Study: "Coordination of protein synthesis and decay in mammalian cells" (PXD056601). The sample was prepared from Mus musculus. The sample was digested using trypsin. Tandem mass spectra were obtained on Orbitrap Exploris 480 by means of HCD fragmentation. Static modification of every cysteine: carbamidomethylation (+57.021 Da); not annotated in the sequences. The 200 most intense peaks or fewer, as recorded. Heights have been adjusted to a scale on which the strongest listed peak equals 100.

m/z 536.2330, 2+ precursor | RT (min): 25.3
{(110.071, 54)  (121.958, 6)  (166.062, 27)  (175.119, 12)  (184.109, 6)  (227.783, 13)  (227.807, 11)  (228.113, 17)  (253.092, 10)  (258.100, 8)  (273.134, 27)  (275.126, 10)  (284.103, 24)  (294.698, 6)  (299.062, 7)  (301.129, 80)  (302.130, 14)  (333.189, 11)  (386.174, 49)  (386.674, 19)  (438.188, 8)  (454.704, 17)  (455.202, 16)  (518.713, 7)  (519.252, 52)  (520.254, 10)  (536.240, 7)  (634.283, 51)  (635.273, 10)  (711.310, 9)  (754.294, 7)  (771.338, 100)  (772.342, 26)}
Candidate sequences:
1) YHHDGETGR: 99%
Modified residues: none
Elemental formula: C44H62N16O16
Theoretical neutral mass: 1070.4530 Da
Mass error: -1.4 ppm
Share of listed intensity explained: 77%
Bonds covered: 6 of 8
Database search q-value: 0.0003
Protein: Protein misato homolog 1 (Msto1, Q2YDW2)
Position in protein: 169-177
Protein's organism: Mus musculus
Order taken from the database: G5-E6, T7-G8
Fragment annotation:
- y7, 771.338
- b2, 301.129
- immonium H, 110.071
- y5, 519.252
- y6, 634.283
- y7^2+, 386.174
- a2, 273.134
- y7 iso1, 772.342
- y7^2+ iso1, 386.674
- y8^2+, 454.704
- y8^2+ iso1, 455.202
- b2 iso1, 302.130
- y1, 175.119
- y3, 333.189
- int. HH, 275.126
- y5 iso1, 520.254
- int. HD, 253.092
- b3, 438.188